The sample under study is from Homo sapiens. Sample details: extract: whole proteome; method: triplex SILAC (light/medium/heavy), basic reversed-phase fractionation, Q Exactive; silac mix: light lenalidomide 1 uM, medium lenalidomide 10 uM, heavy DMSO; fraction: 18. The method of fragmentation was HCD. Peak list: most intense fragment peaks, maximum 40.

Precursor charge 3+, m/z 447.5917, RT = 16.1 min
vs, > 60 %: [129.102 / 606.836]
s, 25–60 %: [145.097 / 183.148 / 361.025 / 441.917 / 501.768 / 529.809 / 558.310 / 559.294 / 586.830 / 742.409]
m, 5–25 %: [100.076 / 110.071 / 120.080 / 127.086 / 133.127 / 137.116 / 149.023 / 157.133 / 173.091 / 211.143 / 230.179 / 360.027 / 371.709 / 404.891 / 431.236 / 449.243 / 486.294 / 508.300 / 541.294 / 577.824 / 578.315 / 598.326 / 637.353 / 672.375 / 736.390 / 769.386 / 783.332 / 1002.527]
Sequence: KPLSDKIQQQR
Confidence in the match: 0.99
Mods: none
Theoretical neutral mass: 1339.7572 Da
Precursor error: -2.9 ppm
Backbone bonds with an ion: 7 of 10
Organism: Homo sapiens
Precursor neutral mass: 1339.753 Da
Marked peaks: 404.891 y10^3, 431.236 y3, 441.917 parent-NH3^3, 449.243 y7-H2O^2, 501.768 y8^2, 541.294 b5, 558.310 y9^2, 559.294 y4, 598.326 y10-NH3^2, 606.836 y10^2, 672.375 y5, 1002.527 y8